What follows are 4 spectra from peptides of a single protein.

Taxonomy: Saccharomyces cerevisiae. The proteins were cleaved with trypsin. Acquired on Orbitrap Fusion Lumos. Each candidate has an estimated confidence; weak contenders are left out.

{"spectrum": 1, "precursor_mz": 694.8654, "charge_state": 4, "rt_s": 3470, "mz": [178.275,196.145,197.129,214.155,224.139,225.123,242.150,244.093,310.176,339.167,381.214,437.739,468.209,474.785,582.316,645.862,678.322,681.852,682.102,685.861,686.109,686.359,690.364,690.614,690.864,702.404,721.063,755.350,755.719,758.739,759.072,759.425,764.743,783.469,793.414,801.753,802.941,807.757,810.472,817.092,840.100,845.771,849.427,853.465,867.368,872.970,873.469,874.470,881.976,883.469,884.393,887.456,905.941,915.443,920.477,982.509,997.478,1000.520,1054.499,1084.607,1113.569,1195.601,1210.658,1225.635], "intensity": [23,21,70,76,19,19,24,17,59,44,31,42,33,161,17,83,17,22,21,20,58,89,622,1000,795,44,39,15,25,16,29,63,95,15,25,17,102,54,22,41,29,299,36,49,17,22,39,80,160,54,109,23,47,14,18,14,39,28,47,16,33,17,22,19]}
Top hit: QLNEMRELGTSNLNLDARNLLAYK (firm, 99%)
Fragment matches: 214.16 [a2] | 224.14 [b2-H2O] | 225.12 [b2-NH3] | 242.15 [b2] | 244.09 [internal NE] | 310.18 [y2] | 339.17 [b3-NH3] | 381.21 [y3] | 468.21 [b4-NH3] | 474.79 [y8^2] | 645.86 [y11^2] | 678.32 [b12-H2O^2] | 690.36 [p-H2O^4] | 690.61 [p-NH3^4] | 690.86 [p-NH3^4 13C] | 702.40 [y12^2] | 721.06 [y19^3] | 755.35 [b6-NH3] | 759.43 [y13^2] | 764.74 [y20^3] | 802.94 [y14^2] | 807.76 [y21^3] | 845.77 [y22^3] | 853.47 [y15^2] | 872.97 [y16-H2O^2] | 873.47 [y16-NH3^2] | 881.98 [y16^2] | 883.47 [y23^3] | 884.39 [b7-NH3] | 905.94 [b16-H2O^2] | 997.48 [b8-NH3] | 1054.50 [b9-NH3] | 1225.64 [b22-NH3^2]

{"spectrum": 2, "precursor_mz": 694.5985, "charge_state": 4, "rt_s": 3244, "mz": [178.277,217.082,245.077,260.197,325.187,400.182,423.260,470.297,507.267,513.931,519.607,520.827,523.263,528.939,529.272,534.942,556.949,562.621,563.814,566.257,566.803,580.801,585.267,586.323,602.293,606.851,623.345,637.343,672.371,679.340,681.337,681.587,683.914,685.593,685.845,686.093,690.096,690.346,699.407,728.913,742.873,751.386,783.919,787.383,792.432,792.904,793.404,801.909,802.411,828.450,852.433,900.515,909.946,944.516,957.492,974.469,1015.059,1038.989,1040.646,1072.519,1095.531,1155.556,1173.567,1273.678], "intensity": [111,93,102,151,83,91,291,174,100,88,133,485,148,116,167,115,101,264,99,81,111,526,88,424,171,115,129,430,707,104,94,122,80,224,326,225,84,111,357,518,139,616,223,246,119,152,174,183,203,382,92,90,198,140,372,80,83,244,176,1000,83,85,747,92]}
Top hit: KILDEREEFINNTTDEELYYIK (firm, 99%)
Fragment matches: 217.08 [internal TD] | 245.08 [internal DE] | 260.20 [y2] | 423.26 [y3] | 470.30 [b4] | 507.27 [b8^2] | 534.94 [b13^3] | 580.80 [b9^2] | 586.32 [y4] | 637.34 [b10^2] | 685.85 [b11-NH3^2] | 690.10 [p-H2O^4] | 690.35 [p-NH3^4] | 699.41 [y5] | 742.87 [b12-NH3^2] | 751.39 [b12^2] | 792.90 [b13-H2O^2] | 793.40 [b13-NH3^2] | 801.91 [b13^2] | 802.41 [b13^2 13C] | 828.45 [y6] | 852.43 [b14^2] | 909.95 [b15^2] | 957.49 [y7] | 974.47 [b16^2] | 1038.99 [b17^2] | 1072.52 [y8] | 1095.53 [b18^2] | 1155.56 [y9-H2O] | 1173.57 [y9] | 1273.68 [b10]

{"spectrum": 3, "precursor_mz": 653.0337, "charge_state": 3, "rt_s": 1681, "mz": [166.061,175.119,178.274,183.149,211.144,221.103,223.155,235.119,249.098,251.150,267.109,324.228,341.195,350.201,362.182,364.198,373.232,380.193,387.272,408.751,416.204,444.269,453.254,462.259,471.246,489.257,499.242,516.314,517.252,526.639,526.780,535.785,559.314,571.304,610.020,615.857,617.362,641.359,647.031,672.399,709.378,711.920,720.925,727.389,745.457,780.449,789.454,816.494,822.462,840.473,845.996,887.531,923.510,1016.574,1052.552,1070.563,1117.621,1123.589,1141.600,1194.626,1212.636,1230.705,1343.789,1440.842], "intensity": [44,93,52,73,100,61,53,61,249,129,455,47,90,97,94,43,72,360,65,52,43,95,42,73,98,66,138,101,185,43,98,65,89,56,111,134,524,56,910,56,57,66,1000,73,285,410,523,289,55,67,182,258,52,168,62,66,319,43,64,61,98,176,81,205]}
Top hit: EHIHPIITEAAKTELVR (firm, 99%)
Fragment matches: 175.12 [y1] | 183.15 [internal PI-CO] | 211.14 [internal PI] | 223.16 [internal HI-CO] | 235.12 [internal HP] | 249.10 [b2-H2O] | 251.15 [internal HI] | 267.11 [b2] | 324.23 [internal PII] | 362.18 [b3-H2O] | 364.20 [b6^2] | 373.23 [y6^2] | 380.19 [b3] | 387.27 [y3] | 408.75 [y7^2] | 444.27 [y8^2] | 462.26 [b8-H2O^2] | 489.26 [a4] | 499.24 [b4-H2O] | 516.31 [y4] | 517.25 [b4] | 526.64 [y14^3] | 526.78 [b9-H2O^2] | 535.79 [b9^2] | 559.31 [y10^2] | 571.30 [b10^2] | 610.02 [y16^3] | 615.86 [y11^2] | 617.36 [y5] | 647.03 [p-H2O^3] | 672.40 [y12^2] | 709.38 [b6-H2O] | 711.92 [y13-H2O^2] | 720.93 [y13^2] | 727.39 [b6] | 745.46 [y6] | 780.45 [y14-H2O^2] | 789.45 [y14^2] | 816.49 [y7] | 822.46 [b7-H2O] | 840.47 [b7] | 846.00 [y15^2] | 887.53 [y8] | 923.51 [b8-H2O] | 1016.57 [y9] | 1052.55 [b9-H2O] | 1070.56 [b9] | 1117.62 [y10] | 1123.59 [b10-H2O] | 1141.60 [b10] | 1194.63 [b11-H2O] | 1212.64 [b11] | 1230.71 [y11] | 1343.79 [y12] | 1440.84 [y13]

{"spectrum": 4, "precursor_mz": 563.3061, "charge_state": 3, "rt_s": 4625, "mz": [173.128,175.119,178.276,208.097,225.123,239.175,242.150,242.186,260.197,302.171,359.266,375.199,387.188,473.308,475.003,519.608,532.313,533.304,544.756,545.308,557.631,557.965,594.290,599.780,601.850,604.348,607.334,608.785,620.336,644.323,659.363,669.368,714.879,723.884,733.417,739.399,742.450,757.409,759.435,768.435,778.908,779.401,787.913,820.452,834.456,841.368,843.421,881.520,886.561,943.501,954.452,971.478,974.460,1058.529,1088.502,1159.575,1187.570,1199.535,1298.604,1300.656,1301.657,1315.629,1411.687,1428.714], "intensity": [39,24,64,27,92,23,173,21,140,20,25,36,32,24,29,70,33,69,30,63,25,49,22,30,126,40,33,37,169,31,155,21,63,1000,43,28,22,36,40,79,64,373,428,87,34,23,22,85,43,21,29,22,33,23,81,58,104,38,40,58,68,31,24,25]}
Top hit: LQEDLSREIMNVLK (firm, 99%)
Fragment matches: 225.12 [b2-NH3] | 242.15 [b2] | 242.19 [y2-H2O] | 260.20 [y2] | 359.27 [y3] | 473.31 [y4] | 545.31 [y9^2] | 557.63 [p-NH3^3] | 557.97 [p-NH3^3 13C] | 601.85 [y10^2] | 604.35 [y5] | 659.36 [y11^2] | 714.88 [y12-H2O^2] | 723.88 [y12^2] | 778.91 [y13-H2O^2] | 779.40 [y13-NH3^2] | 787.91 [y13^2] | 954.45 [b8-NH3] | 971.48 [b8] | 1411.69 [b12-NH3] | 1428.71 [b12]

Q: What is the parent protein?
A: DNA replication licensing factor MCM4 (MCM4, P30665).

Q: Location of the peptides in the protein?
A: KILDEREEFINNTTDEELYYIK (207-228), QLNEMRELGTSNLNLDARNLLAYK (229-252), EHIHPIITEAAKTELVR (756-772), LQEDLSREIMNVLK (861-874).

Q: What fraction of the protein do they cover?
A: 77/933 residues (8%).